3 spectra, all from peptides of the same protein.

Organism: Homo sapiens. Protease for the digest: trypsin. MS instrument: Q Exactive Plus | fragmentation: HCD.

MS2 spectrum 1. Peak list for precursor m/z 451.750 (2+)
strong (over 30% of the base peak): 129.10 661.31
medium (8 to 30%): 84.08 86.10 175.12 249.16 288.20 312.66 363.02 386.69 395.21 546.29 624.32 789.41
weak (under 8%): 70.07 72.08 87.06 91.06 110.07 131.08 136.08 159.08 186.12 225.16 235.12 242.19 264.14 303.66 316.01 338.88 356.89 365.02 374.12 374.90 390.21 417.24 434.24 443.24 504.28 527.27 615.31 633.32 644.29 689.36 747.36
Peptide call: LKDEEIR (prob. 0.99)
Peak identities:
661.31: y5
395.21: y6++
86.10: imm L/I
175.12: y1
546.29: y4
288.20: y2
789.41: y6
84.08: imm K-NH3
386.69: y6-NH3++
242.19: b2
417.24: y3
235.12: b4-NH3++
443.24: prec-NH3++
225.16: b2-NH3
644.29: y5-NH3
374.12: internal-DEE

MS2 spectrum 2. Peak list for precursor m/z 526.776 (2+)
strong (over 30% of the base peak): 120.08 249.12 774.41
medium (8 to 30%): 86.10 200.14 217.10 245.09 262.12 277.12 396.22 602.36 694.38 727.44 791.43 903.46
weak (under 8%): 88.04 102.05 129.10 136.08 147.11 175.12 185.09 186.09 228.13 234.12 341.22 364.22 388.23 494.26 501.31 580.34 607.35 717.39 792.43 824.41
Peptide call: FNPSISM[+15.9949]IK (prob. 0.99)
Peak identities:
120.08: imm F
774.41: y7-NH3
396.22: y7++
791.43: y7
86.10: imm L/I
727.44: y7-CH4SO
262.12: b2
245.09: b2-NH3
694.38: y6
494.26: y4
234.12: a2
607.35: y5
364.22: y7-CH4SO++
185.09: internal-PS
129.10: y1-H2O
147.11: y1
Probable second peptide in the scan: FEGDTLVNR/2 at m/z 525.76, with y1 175.12, b2 277.12, y3 388.23, y4 501.31, y5 602.36, y6 717.39, y8 903.46

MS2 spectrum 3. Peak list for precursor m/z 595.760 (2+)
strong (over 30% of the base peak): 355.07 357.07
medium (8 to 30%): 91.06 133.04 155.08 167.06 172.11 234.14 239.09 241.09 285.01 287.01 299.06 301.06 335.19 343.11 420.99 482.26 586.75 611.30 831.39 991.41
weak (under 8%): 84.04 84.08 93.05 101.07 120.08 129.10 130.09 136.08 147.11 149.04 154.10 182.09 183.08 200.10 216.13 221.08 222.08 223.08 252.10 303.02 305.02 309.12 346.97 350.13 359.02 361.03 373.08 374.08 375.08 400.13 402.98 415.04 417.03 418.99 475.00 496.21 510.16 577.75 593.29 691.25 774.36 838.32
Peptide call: QAC[+57.0215]GYEFTSK (prob. 0.99)
Peak identities:
586.75: prec-H2O++
133.04: imm C(cam)
831.39: y7
611.30: y5
234.14: y2
991.41: y8
335.19: y3
482.26: y4
172.11: a2
343.11: b3-NH3
147.11: y1
200.10: b2
129.10: y1-H2O
182.09: b2-H2O
774.36: y6
183.08: b2-NH3
400.13: b4-NH3
136.08: imm Y
691.25: b6-H2O
496.21: y8++
101.07: a1
84.08: imm K-NH3
84.04: imm E-H2O
838.32: b7-H2O
593.29: y5-H2O
130.09: y1-NH3
120.08: imm F
216.13: y2-H2O
510.16: internal-C[+57.0215]GYE
350.13: internal-GYE

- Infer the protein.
  Cullin-2 (CUL2, Q13617).

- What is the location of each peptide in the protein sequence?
  LKDEEIR (243-249), QACGYEFTSK (463-472), FNPSISMIK (711-719).

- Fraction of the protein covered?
  Coverage = 26/745 residues = 3%.